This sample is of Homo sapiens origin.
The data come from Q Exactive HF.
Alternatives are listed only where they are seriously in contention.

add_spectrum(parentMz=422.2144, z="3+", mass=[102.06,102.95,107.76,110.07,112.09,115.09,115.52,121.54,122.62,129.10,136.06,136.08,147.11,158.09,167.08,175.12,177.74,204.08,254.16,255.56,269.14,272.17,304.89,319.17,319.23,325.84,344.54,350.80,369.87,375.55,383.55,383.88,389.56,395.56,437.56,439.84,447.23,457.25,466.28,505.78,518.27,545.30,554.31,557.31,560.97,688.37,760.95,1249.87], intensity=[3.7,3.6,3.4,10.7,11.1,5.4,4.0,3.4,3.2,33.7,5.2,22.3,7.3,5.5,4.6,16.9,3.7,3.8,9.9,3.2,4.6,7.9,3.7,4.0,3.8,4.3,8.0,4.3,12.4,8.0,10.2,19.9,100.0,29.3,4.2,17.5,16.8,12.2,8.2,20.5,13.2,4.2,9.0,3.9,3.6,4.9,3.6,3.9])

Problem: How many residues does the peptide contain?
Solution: Residues: 12.

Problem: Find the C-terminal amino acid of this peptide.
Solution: Arginine (R)

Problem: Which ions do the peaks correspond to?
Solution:
ion	m/z
y1 +R	175.12
y3 +SG	319.17
y5 +GA	447.23
y6 +A	518.27
y8 +GL	688.37
b2 +RP	254.16
y1-NH3	158.09
y10-H3PO4^2+	457.25
y11-H3PO4^2+	505.78
p-H3PO4^3+	389.56
R-NH3 immonium	112.09

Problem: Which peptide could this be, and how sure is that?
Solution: RPS[Phospho]RGLAGASGR - firm, 99%